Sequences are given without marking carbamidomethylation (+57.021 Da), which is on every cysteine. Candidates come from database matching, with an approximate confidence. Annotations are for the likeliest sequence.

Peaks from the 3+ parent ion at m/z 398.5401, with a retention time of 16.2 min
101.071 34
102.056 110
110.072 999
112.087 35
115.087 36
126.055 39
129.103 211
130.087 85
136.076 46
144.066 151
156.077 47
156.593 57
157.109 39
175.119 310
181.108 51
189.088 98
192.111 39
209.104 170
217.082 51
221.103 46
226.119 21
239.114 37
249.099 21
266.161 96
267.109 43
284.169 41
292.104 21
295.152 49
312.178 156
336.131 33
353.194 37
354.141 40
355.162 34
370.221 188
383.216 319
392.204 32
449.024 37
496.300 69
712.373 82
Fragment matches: {"E immonium": 102.056, "H immonium": 110.072, "R-NH3 immonium": 112.087, "y2++": 156.593, "y1-H2O+": 157.109, "y1+": 175.119, "internal AH-CO": 181.108, "a2+": 189.088, "y3++": 192.111, "internal AH": 209.104, "b2+": 217.082, "internal TH-H2O": 221.103, "internal TH": 239.114, "internal HK": 266.161, "y2-NH3+": 295.152, "y2+": 312.178, "b3-H2O+": 336.131, "internal HKS": 353.194, "b3+": 354.141, "y3+": 383.216, "y4+": 496.300, "y6+": 712.373}
Suggested sequence: DTHKSEIAHR (0.99)
Mods: none
Chemical formula: C49H80N18O17
Intensity explained: 73%
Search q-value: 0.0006

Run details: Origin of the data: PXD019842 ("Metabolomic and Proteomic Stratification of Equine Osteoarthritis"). This one is from Equus caballus. Recorded for this sample: material: synovial fluid; extract: native (no depletion). Digested with trypsin. MS/MS acquired on Q Exactive.